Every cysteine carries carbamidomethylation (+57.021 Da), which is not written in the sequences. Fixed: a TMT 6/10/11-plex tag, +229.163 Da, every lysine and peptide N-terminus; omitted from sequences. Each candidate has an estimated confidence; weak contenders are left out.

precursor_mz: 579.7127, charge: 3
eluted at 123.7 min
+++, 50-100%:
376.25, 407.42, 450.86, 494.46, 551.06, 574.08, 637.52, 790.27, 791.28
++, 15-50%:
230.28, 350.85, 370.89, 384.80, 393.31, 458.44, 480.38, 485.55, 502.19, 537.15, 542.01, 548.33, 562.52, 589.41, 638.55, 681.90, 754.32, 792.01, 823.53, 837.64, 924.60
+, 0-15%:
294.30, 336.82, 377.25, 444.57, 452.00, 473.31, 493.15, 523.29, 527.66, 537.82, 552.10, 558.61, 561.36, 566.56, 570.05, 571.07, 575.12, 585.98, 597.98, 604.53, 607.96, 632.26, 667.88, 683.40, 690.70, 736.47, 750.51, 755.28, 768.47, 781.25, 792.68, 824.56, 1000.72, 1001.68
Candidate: KLLSSLGGFK
Confidence: secure
PTMs: only the fixed ones
Formula: C73[13C]12H144N15[15N]3O19
Calculated mass: 1736.1169 Da
Precursor error: -0.3 ppm
Cleavages seen: 8 of 9
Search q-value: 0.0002
From protein: Stalled ribosome sensor GCN1 (GCN1, Q92616)
Residues: 590-599
Ion assignments:
b_1++	294.30
b_2++	350.85
y_1	376.25
y_1 M+1	377.25
b_3++	407.42
b_4++	450.86
b_5-H2O++	485.55
b_5++	494.46
y_2	523.29
b_6++	551.06
precursor-H2O+++	574.08
b_8++	607.96
y_4	637.52
y_4 M+1	638.55
y_5	750.51
y_6	837.64
y_7	924.60

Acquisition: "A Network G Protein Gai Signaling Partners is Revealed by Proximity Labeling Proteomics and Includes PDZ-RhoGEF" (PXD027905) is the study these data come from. Species sampled: Homo sapiens. Digest: trypsin. Precursors were fragmented using CID; instrument: Orbitrap Fusion. Fragment masses are of low resolution, good to about 0.5 m/z.